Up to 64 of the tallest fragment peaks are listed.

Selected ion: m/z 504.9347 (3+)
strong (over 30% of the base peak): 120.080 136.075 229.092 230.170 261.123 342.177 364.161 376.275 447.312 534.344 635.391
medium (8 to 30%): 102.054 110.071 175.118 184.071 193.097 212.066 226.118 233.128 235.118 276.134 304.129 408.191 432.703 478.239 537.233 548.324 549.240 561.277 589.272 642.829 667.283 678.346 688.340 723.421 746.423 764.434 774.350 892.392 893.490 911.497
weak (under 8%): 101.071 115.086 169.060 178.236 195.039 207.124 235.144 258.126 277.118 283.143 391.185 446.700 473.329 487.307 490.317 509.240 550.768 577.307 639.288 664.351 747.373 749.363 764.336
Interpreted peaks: E immonium at 102.054, F immonium at 120.080, Y immonium at 136.075, b2-NH3 at 212.066, b2 at 229.092, whole tag at 230.170, int(PY-CO) at 233.128, int(PY) at 261.123, int(FE) at 277.118, b3 at 342.177, y1 at 376.275, int(PYF) at 408.191, y2 at 447.312, y3 at 534.344, int(PYFE) at 537.233, y8-H2O++ at 577.307, y4 at 635.391, y5-H2O at 746.423, b6 at 749.363, y5 at 764.434, y6-H2O at 893.490, y6 at 911.497
Match: NNIPYFETSAK(+229.16)
Assignment confidence: very high, 99%
PTMs: a TMT 6/10/11-plex tag on K11 | Formula: C66[13C]4H106N15[15N]O21 | Explained intensity: 60% | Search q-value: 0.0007 | Taxon: Felis catus | Precursor neutral mass: 1511.782 Da | Residues the ladder does not order: P4-Y5

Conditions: Taxonomy: Felis catus. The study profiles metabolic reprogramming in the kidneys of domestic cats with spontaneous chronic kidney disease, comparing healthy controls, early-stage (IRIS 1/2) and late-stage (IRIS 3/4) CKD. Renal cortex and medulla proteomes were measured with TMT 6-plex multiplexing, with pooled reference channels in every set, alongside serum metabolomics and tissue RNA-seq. Sample conditions: material: kidney cortex. The protease used was trypsin. The instrument was Orbitrap Fusion Lumos.